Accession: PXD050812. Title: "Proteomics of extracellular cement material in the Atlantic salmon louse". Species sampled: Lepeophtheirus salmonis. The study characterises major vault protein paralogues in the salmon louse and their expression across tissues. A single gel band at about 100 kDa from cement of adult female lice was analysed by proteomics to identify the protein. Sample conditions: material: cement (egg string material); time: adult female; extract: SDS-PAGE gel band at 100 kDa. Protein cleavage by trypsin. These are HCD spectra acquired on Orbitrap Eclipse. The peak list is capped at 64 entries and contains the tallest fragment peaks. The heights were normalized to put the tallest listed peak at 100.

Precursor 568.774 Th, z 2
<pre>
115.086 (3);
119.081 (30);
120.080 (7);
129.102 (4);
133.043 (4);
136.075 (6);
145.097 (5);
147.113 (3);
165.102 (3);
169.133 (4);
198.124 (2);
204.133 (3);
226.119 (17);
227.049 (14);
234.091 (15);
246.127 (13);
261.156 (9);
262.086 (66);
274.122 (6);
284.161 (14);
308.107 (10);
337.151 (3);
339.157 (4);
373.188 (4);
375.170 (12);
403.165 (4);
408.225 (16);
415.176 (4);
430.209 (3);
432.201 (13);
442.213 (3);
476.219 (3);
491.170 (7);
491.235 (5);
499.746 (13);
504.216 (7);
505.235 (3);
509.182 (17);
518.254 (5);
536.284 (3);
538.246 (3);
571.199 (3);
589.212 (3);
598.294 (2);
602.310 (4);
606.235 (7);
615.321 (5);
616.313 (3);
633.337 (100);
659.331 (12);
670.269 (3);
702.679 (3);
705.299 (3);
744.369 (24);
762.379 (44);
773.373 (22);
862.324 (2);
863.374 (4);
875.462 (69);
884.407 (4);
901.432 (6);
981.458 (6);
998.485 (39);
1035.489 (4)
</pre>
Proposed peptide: TC(+57.02)IEPQFGGK 99%
Modified residues: carbamidomethylation on C2; Formula: C49H77N13O16S; Intensity explained: 61%; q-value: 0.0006; Order not shown by the fragments: none
Assigned peaks: 147.113 is y1, 204.133 is y2, 261.156 is y3, 408.225 is y4, 536.284 is y5, 633.337 is y6, 762.379 is y7, 875.462 is y8, 1035.489 is y9, 518.254 is y9++, 262.086 is b2, 375.170 is b3, 504.216 is b4, 129.102 is y1-H2O, 616.313 is y6-NH3, 744.369 is y7-H2O, 234.091 is a2, 476.219 is a4, 198.124 is PQ-CO internal, 226.119 is PQ internal, 246.127 is C(+57.02)I-CO internal, 274.122 is C(+57.02)I internal, 373.188 is PQF internal, 403.165 is C(+57.02)IE internal, 430.209 is PQFG internal, 120.080 is imm(F), 133.043 is imm(C(cam))
Probable second peptide in the scan: FC(+57.02)SNPVPQNGGLPC(+57.02)R (3+, m/z 568.26): 308.107 is b2, 432.201 is y3, 509.182 is b4, 602.310 is y5, 606.235 is b5, 659.331 is y6, 705.299 is b6, 773.373 is y7, 901.432 is y8, 998.485 is y9